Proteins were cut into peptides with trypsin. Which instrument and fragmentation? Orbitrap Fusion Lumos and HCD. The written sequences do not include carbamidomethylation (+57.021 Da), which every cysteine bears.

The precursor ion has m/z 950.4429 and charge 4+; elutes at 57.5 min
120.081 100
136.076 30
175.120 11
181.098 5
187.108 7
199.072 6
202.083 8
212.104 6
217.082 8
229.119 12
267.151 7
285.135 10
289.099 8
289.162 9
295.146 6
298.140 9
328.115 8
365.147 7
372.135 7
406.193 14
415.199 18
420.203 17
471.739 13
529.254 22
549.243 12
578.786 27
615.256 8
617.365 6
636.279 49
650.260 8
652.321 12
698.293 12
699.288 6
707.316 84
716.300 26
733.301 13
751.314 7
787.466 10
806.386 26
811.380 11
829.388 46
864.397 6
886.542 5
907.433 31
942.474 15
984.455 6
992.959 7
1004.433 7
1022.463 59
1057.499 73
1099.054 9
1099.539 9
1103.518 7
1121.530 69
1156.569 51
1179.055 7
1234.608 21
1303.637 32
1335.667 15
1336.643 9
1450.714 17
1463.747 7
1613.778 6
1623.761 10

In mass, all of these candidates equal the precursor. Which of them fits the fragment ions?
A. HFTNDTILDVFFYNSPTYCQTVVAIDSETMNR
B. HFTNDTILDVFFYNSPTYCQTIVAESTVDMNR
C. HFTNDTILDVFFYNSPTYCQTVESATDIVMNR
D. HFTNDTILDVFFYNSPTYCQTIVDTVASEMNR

The answer is HFTNDTILDVFFYNSPTYCQTIVDTVASEMNR, option D.

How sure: confident
Peaks accounted for: [(175.120, "y1"), (289.162, "y2"), (420.203, "y3"), (549.243, "y4"), (636.279, "y5"), (707.316, "y6"), (806.386, "y7"), (907.433, "y8"), (1022.463, "y9"), (1121.530, "y10"), (1234.608, "y11"), (1335.667, "y12"), (1623.761, "y14"), (992.959, "y17++"), (285.135, "b2"), (615.256, "b5"), (716.300, "b6"), (829.388, "b7"), (415.199, "b7++"), (942.474, "b8"), (471.739, "b8++"), (1057.499, "b9"), (529.254, "b9++"), (1156.569, "b10"), (578.786, "b10++"), (1303.637, "b11"), (652.321, "b11++"), (1450.714, "b12"), (1613.778, "b13"), (1103.518, "y10-H2O"), (984.455, "y17-NH3++"), (698.293, "b6-H2O"), (811.380, "b7-H2O"), (406.193, "b7-H2O++"), (199.072, "internal DT-H2O"), (202.083, "internal NS"), (217.082, "internal DT"), (229.119, "internal LD"), (267.151, "internal FF-CO"), (289.099, "internal CQ"), (295.146, "internal FF"), (365.147, "internal YNS"), (650.260, "internal PTYCQ"), (751.314, "internal PTYCQT"), (120.081, "F immonium"), (136.076, "Y immonium")]